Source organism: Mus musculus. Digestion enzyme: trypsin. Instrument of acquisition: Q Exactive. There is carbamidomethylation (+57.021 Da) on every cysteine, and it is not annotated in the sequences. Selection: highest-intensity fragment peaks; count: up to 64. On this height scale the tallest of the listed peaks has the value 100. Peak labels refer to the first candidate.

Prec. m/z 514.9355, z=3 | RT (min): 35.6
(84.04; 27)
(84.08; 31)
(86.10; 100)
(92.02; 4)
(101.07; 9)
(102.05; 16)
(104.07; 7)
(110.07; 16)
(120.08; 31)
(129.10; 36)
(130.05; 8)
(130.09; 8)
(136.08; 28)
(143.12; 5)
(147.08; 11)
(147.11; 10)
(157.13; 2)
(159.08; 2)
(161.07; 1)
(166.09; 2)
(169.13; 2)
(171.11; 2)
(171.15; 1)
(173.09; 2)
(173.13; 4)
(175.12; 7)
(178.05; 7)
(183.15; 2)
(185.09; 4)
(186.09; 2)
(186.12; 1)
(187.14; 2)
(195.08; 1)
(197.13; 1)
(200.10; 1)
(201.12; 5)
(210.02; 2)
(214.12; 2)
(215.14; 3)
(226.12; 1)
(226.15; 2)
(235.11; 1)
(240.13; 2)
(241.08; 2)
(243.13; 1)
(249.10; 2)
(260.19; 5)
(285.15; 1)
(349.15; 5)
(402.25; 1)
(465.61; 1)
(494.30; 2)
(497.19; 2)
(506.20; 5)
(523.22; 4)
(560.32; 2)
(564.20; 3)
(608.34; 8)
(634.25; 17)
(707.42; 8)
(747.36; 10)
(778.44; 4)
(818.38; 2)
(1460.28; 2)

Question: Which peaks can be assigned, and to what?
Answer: 147.11 y1 +K, 260.19 y2 +L, 494.30 y4 +AY, 608.34 y5 +N, 707.42 y6 +V, 778.44 y7 +A, 129.10 y1-H2O, 130.09 y1-NH3, 241.08 b2-H2O, 506.20 b4-H2O, 634.25 b5-H2O, 747.36 b6-H2O, 818.38 b7-H2O, 102.05 a1, 143.12 int AV-CO, 171.11 int AV, 186.09 int NA, 186.12 int VN-CO, 214.12 int VN, 235.11 int AY, 349.15 int NAY, 523.22 int EQHQ, 84.04 imm. E-H2O, 84.08 imm. K-NH3, 86.10 imm. L/I, 101.07 imm. Q, 110.07 imm. H, 136.08 imm. Y

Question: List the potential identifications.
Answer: EEQHQLAVNAYLK
Probability: 0.99